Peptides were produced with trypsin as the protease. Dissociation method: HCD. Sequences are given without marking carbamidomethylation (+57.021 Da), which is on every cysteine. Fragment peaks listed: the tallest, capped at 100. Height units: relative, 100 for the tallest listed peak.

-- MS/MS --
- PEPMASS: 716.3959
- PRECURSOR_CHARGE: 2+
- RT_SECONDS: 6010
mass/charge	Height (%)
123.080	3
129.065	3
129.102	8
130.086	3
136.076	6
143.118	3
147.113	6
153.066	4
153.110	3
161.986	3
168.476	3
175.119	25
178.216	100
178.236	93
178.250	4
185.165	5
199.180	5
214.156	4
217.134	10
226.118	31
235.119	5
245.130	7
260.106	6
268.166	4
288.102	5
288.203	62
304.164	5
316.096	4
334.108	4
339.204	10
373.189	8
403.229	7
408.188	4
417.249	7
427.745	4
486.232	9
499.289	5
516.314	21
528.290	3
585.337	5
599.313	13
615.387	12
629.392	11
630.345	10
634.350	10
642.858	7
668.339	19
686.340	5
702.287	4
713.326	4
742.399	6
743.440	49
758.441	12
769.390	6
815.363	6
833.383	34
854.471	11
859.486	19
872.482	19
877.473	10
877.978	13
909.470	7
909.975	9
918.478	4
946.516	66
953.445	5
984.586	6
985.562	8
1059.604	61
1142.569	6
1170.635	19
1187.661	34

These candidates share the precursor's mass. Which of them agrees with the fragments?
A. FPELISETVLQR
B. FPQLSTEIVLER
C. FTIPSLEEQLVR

B fits best. Matched ions (b and y): 4 for A, 13 for B and 2 for C.

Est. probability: 0.99
Annotated peaks: 175.119 = y1 | 304.164 = y2 | 417.249 = y3 | 516.314 = y4 | 629.392 = y5 | 758.441 = y6 | 859.486 = y7 | 946.516 = y8 | 1059.604 = y9 | 1187.661 = y10 | 642.858 = y11^2+ | 245.130 = b2 | 373.189 = b3 | 499.289 = y4-NH3 | 1170.635 = y10-NH3 | 585.337 = y10-H2O^2+ | 634.350 = y11-NH3^2+ | 217.134 = a2 | 339.204 = int. PQL